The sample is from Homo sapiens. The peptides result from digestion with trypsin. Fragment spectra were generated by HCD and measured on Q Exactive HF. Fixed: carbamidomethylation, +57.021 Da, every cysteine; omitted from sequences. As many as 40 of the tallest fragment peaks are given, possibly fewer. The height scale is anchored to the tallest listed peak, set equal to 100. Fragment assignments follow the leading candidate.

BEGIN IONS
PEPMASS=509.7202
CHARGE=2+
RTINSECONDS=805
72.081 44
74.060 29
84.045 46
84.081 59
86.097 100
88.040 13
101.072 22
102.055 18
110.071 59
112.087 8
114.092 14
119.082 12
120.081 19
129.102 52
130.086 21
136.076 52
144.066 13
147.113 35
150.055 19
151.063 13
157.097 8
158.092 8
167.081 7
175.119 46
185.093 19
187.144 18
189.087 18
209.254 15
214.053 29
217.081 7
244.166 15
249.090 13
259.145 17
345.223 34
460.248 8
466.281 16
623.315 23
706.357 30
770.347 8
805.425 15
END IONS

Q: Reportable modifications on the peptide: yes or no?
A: Yes. Modification(s): oxidation on M2 and oxidation on M3.

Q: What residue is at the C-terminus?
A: Arginine (R)

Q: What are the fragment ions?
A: 175.119 is y1+, 345.223 is y3+, 460.248 is y4+, 623.315 is y5+, 770.347 is y6+, 249.090 is b2+, 158.092 is y1-NH3+, 185.093 is b2-CH4SO+, 74.060 is a1+, 86.097 is imm L/I, 88.040 is imm D, 112.087 is imm R-NH3, 136.076 is imm Y

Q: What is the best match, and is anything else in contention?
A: TM[Oxidation]M[Oxidation]YDGIR
Confidence: high, 99%

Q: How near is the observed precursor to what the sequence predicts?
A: Since the calculated m/z is 509.7203, the error works out to -0.1 ppm.

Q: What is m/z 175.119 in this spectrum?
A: The ion y1+ gives the peak at m/z 175.119; it corresponds to the last residue (R), charge 1+.